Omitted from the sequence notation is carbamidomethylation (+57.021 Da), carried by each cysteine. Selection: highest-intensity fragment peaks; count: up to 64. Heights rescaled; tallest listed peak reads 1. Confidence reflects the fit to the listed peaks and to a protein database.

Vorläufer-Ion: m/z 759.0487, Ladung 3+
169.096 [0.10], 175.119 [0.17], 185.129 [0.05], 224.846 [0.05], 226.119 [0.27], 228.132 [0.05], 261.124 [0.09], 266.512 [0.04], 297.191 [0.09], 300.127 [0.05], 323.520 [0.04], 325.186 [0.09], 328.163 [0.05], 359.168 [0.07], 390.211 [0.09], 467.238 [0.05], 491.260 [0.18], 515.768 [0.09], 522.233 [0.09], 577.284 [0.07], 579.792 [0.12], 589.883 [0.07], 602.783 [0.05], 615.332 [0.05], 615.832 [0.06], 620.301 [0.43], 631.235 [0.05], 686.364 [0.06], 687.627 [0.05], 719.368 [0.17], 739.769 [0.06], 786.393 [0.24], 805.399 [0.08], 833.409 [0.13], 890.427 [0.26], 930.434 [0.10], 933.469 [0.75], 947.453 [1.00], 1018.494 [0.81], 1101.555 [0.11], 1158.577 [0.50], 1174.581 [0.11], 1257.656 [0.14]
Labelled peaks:
b2-NH3	169.096
y1	175.119
PAG internal	226.119
AGV internal	228.132
PAGV internal	325.186
GGNV internal	328.163
y3	390.211
b9++	467.238
y4	491.260
b10++	515.768
b12++	579.792
y5	620.301
y6	719.368
b8	786.393
y7	833.409
y8	890.427
y9-NH3	930.434
b9	933.469
y9	947.453
y10	1018.494
b11	1101.555
b12	1158.577
y12	1174.581
b13	1257.656
Top candidate: KGSVVDAEFPAGVAGGNVETSQR, almost certain
Molecular formula: C96H155N29O35
Error: +0.1 ppm
Cleavages seen: 14 of 22
Protein's organism: Aquifex aeolicus
Order taken from the database: K1-E8, S21-Q22

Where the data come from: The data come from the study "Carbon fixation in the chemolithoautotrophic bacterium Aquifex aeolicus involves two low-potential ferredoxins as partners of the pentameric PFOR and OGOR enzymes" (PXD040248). Sample: Aquifex aeolicus. Experimental condition: strain: VF5; material: cells; medium: SME mineral medium with thiosulfate under H2/CO2; time: late exponential phase; extract: total protein extract (5% SDS), S-Trap digestion. The sample was digested using trypsin. Instrument: Q Exactive (fragmentation by HCD).